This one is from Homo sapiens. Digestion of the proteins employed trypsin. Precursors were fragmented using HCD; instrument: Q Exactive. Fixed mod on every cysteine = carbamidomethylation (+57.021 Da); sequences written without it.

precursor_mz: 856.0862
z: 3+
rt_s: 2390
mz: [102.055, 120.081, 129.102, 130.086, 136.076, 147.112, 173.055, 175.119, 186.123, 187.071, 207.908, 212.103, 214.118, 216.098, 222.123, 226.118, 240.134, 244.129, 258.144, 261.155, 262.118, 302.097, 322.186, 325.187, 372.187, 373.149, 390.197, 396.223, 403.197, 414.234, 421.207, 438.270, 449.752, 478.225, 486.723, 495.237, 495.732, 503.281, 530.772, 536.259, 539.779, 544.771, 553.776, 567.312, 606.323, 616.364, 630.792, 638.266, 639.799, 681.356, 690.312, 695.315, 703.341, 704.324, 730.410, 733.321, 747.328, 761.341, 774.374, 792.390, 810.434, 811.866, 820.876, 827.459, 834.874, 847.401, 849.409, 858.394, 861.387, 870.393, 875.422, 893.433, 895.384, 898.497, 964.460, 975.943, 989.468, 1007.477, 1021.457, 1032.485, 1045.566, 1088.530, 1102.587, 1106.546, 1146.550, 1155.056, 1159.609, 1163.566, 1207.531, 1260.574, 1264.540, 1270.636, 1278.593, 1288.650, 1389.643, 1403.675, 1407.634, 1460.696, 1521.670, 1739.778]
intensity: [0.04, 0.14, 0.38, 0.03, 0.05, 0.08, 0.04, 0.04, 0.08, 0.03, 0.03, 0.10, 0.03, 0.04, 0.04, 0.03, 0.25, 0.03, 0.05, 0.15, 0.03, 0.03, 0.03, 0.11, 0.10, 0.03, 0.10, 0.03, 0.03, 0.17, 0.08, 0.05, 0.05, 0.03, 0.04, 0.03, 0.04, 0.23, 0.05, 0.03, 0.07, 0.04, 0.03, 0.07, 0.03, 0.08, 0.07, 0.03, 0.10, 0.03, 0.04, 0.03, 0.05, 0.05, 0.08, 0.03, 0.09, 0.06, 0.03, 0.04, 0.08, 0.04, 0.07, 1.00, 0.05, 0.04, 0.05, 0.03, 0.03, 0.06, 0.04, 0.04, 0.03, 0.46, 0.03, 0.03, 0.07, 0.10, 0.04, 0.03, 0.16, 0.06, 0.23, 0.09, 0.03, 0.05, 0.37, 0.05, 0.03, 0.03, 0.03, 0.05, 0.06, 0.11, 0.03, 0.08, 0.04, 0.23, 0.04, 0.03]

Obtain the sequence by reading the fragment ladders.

Precursor: m/z 856.0862; charge: 3+; neutral mass: 2565.237 Da.

From the C-terminus, the y series, with water plus one proton (19.018) as its origin:
y1 147.112: +128.094 = K
y2 261.155: +114.043 = N
y3 390.197: +129.042 = E
y4 503.281: +113.084 = L/I
y5 616.364: +113.083 = L/I
y6 730.410: +114.046 = N
y7 827.459: +97.049 = P
y8 898.497: +71.038 = A
y9 1045.566: +147.069 = F
y10 1102.587: +57.021 = G
y11 1159.609: +57.022 = G
y12 1288.650: +129.041 = E
y13 1403.675: +115.025 = D
y14 1460.696: +57.021 = G
The whole peptide (MH+) lies 1105.55 above the last y ion, matching a gap, not read here

The b-ion series, read from the N-terminus, with a start of 1.007 (one proton):
b2 258.144: +257.137 = maybe E + K, or R + T; order not shown
b3 421.207: +163.063 = Y
b4 478.225: +57.018 = G
b5 606.323: +128.098 = K
b ion 792.390: +186.067 = maybe W, or A + D, or E + G; order not shown
b ion 893.433: +101.043 = T
b ion 1007.477: +114.044 = N
b ion 1106.546: +99.069 = V
b ion 1163.566: +57.020 = G
b ion 1278.593: +115.027 = D
b ion 1407.634: +129.041 = E
b ion 1521.670: +114.036 = possibly N, or G + G
b ion 1739.778: +218.108 = maybe A + F; order not shown

Putting the steps together: <257.137>YGK<186.067>TNVGDEGGFAPNLLENK. This is not a full sequence. Leu and Ile weigh the same, so both are written L.

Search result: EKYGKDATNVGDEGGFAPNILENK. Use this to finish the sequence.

- EK: calculated 257.138, observed 257.137
- DA: calculated 186.064, observed 186.067
The peptide's calculated mass is 2565.235 Da.

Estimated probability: 99%
Peak annotations:
- y1, 147.112
- y2, 261.155
- y3, 390.197
- y4, 503.281
- y5, 616.364
- y6, 730.410
- y7, 827.459
- y7++, 414.234
- y8, 898.497
- y8++, 449.752
- y9, 1045.566
- y10, 1102.587
- y11, 1159.609
- y12, 1288.650
- y13, 1403.675
- y14, 1460.696
- y22++, 1155.056
- b2, 258.144
- b3, 421.207
- b4, 478.225
- b5, 606.323
- b7, 792.390
- b8, 893.433
- b9, 1007.477
- b10, 1106.546
- b10++, 553.776
- b11, 1163.566
- b12, 1278.593
- b12++, 639.799
- b13, 1407.634
- b13++, 704.324
- b15, 1521.670
- b15++, 761.341
- b16++, 834.874
- b17, 1739.778
- b17++, 870.393
- b19++, 975.943
- b20++, 1032.485
- y1-H2O, 129.102
- y1-NH3, 130.086
- y2-NH3, 244.129
- y3-H2O, 372.187
- y7-NH3, 810.434
- y12-H2O, 1270.636
- b2-H2O, 240.134
- b3-H2O, 403.197
- b6-H2O, 703.341
- b7-H2O, 774.374
- b8-H2O, 875.422
- b9-H2O, 989.468
- b9-H2O++, 495.237
- b9-NH3++, 495.732
- b10-H2O, 1088.530
- b10-H2O++, 544.771
- b11-NH3, 1146.550
- b12-H2O, 1260.574
- b12-H2O++, 630.792
- b13-H2O++, 695.315
- b17-H2O++, 861.387
- a1, 102.055
- internal-GD, 173.055
- internal-GK, 186.123
- internal-DA, 187.071
- internal-PN, 212.103
- internal-NV, 214.118
- internal-TN, 216.098
- internal-GGF, 262.118
- internal-GDE, 302.097
- internal-PNI, 325.187
- internal-APNI, 396.223
- internal-PNIL, 438.270
- internal-PNILE, 567.312
- internal-PNILEN, 681.356
- imm(F), 120.081
- imm(Y), 136.076